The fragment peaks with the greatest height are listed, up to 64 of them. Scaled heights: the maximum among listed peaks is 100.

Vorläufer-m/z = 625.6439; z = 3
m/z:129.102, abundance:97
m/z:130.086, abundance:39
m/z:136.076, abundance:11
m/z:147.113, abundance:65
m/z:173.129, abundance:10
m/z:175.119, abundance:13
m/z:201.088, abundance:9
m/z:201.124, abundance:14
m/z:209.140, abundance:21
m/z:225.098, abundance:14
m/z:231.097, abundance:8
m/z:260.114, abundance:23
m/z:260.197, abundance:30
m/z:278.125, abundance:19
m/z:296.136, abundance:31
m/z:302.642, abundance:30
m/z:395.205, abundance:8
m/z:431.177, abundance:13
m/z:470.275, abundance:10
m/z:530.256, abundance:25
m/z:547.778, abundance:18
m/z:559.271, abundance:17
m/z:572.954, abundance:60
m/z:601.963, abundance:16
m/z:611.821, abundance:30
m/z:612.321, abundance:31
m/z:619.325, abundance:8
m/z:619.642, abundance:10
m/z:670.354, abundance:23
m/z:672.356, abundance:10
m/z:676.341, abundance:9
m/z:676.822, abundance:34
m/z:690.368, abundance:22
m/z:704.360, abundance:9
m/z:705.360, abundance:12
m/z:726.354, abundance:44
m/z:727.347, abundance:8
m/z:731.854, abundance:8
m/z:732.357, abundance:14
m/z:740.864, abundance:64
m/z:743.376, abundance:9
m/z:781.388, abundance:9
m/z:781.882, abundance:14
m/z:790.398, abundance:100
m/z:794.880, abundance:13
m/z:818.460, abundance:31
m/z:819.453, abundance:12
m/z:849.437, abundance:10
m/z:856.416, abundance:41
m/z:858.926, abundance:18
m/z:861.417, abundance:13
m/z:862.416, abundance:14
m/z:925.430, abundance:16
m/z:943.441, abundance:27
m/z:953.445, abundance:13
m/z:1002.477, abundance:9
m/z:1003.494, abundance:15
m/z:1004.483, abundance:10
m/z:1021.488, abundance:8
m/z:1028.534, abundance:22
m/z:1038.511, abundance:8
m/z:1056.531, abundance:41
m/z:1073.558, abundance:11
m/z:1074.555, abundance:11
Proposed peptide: ASHVEELRDAMFRGEK (90%)
Formula: C79H127N25O26S
Monoisotopic mass: 1873.9105 Da
Error: -0.3 ppm
Intensity explained: 47%
Bonds covered: 8 of 15
Protein: Glucose-6-phosphate isomerase (PGI, A7LKP5)
Protein's organism: Echinococcus multilocularis
Order not shown by the fragments: L7-R8, D9-E15
Ion assignments: 129.102 is y1-H2O, 130.086 is y1-NH3, 147.113 is y1, 278.125 is b3-H2O, 296.136 is b3, 395.205 is b4, 572.954 is y14 3+, 601.963 is y15 3+, 611.821 is y10 2+, 612.321 is y10 2+ isotope, 619.325 is y5-NH3, 619.642 is precursor-H2O 3+, 676.341 is y11 2+, 731.854 is y12-H2O 2+, 732.357 is y12-NH3 2+, 740.864 is y12 2+, 781.388 is y13-H2O 2+, 781.882 is y13-NH3 2+, 790.398 is y13 2+, 858.926 is y14 2+, 953.445 is y8

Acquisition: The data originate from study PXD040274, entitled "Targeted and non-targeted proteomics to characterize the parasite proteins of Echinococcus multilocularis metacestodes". The sample under study is from Echinococcus multilocularis. Sample conditions: material: metacestode vesicle tissue; method: nanoLC C18, Q Exactive, data-dependent label-free. Proteolysis: trypsin. The spectra were recorded with HCD fragmentation.